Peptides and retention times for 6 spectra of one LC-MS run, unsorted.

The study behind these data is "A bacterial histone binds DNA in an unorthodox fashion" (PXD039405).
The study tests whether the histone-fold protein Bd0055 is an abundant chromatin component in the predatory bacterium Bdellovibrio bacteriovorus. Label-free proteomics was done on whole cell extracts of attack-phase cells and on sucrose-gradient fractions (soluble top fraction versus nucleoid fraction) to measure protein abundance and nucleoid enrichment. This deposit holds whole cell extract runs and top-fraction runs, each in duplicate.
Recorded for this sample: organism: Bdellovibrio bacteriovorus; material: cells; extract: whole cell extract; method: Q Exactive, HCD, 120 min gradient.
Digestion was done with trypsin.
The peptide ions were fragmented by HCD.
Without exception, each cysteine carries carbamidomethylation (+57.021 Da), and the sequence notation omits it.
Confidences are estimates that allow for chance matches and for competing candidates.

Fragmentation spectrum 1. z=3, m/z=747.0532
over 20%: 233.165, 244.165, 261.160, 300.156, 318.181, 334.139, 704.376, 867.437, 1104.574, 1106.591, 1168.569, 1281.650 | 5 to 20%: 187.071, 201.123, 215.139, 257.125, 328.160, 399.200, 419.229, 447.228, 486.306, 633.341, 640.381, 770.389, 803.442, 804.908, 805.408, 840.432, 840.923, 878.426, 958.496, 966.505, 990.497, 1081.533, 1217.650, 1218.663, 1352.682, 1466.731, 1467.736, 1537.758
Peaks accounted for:
y2	244.165
y5	486.306
y6	633.341
y7	704.376
y8	867.437
y9	966.505
y10	1081.533
y11	1168.569
y12	1281.650
y13	1352.682
y14	1466.731
y15	1537.758
y16++	804.908
y17++	840.432
b2	261.160
b3	318.181
b4	447.228
b10	958.496
y7-CH4SO	640.381
y8-CH4SO	803.442
y11-CH4SO	1104.574
y12-CH4SO	1217.650
a2	233.165
a4	419.229
int. GE	187.071
int. LS	201.123
int. AAN	257.125
int. GEI	300.156
int. AAAN	328.160
int. FGE	334.139
y16++ isotope	805.408
y12-CH4SO isotope	1218.663
y14 isotope	1467.736
Peptide candidates:
* LFGEIAAANALSDVYAM[Oxidation]GGKPK	secure
Retention time: 120.7 min

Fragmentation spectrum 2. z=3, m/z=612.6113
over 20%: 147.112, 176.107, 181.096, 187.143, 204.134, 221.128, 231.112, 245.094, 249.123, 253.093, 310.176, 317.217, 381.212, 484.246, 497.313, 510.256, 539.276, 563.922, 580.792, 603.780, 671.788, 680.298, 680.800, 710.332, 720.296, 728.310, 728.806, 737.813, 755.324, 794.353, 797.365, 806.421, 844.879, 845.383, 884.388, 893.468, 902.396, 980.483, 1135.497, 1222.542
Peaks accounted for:
y1	147.112
y2	310.176
y3	381.212
y4	510.256
y6	710.332
y7	797.365
y10	1135.497
y11	1222.542
y12++	680.298
y13++	737.813
y14++	794.353
y15++	844.879
b2	249.123
b8	902.396
b13++	728.310
y12-NH3++	671.788
y13-H2O++	728.806
b2-H2O	231.112
b8-H2O	884.388
a2	221.128
int. DH	253.093
y12++ isotope	680.800
y15++ isotope	845.383
Peptide candidates:
* FTIDHSSNHSAEEAYK	secure
Retention time: 49.4 min

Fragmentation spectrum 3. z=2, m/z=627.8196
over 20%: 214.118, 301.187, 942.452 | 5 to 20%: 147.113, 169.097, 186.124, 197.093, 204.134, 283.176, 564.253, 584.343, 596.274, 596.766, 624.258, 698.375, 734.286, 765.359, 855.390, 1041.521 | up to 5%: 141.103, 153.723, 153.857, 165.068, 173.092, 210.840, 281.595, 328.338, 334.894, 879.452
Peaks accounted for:
y1	147.113
y2	204.134
y3	301.187
y6	584.343
y7	698.375
y9	942.452
y10	1041.521
b2	214.118
b8	855.390
y3-H2O	283.176
b2-NH3	197.093
a2	186.124
Peptide candidates:
* VNVDENPSVPGK	secure
Retention time: 56.9 min

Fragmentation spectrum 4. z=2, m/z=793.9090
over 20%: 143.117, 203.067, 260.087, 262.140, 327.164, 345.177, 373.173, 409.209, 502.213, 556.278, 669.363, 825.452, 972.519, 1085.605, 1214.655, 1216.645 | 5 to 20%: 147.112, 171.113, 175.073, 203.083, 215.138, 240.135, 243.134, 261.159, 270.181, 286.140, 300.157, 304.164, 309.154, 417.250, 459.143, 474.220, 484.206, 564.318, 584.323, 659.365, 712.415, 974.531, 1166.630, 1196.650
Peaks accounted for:
y1	147.112
y2	262.140
y3	409.209
y4	556.278
y5	669.363
y7	825.452
y8	972.519
y9	1085.605
y10	1214.655
b2	203.067
b3	260.087
b4	373.173
b5	502.213
y10-H2O	1196.650
b5-H2O	484.206
a2	175.073
a4	345.177
a5	474.220
int. GI-CO	143.117
int. GI	171.113
int. IE-CO	215.138
int. IE	243.134
int. IF	261.159
int. GVL	270.181
int. DGI	286.140
int. GIE	300.157
int. FGV	304.164
int. IFGV	417.250
Peptide candidates:
* SDGIEIFGVLFFDK	secure
Retention time: 143.6 min

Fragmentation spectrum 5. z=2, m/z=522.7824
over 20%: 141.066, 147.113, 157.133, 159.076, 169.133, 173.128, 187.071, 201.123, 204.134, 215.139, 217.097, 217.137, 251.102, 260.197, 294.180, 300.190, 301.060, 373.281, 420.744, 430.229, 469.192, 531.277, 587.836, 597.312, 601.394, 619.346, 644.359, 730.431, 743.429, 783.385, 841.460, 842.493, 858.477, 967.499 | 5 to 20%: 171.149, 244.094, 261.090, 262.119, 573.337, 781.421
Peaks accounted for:
y1	147.113
y2	260.197
y3	373.281
y5	601.394
y6	730.431
b2	187.071
y7-NH3	841.460
y7-H2O++	420.744
a2	159.076
Peptide candidates:
* ADQEDLLLK	secure
Retention time: 83.1 min

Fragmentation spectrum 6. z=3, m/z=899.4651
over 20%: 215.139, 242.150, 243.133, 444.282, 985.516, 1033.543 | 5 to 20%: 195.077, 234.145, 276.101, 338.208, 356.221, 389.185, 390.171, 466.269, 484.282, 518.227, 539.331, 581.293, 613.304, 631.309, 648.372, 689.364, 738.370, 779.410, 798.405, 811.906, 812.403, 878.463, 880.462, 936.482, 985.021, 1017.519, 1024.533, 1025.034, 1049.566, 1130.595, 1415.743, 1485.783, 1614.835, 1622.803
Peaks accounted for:
y2	234.145
y4	444.282
y6	648.372
y7	779.410
y8	880.462
y9	1017.519
y10	1130.595
y14	1485.783
y15	1614.835
y18++	936.482
y19++	985.021
y20++	1033.543
b2	243.133
b3	356.221
b4	484.282
b5	631.309
y20-H2O++	1024.533
y20-NH3++	1025.034
b3-H2O	338.208
b4-H2O	466.269
b5-H2O	613.304
a2	215.139
int. IQ	242.150
int. QM[Oxidation]	276.101
int. IQM[Oxidation]	389.185
int. PPGTVE	581.293
y19++ isotope	985.516
Peptide candidates:
* EIIQM[Oxidation]PPGTVEAGQVIHTMGFPLSK	secure
Retention time: 123.9 min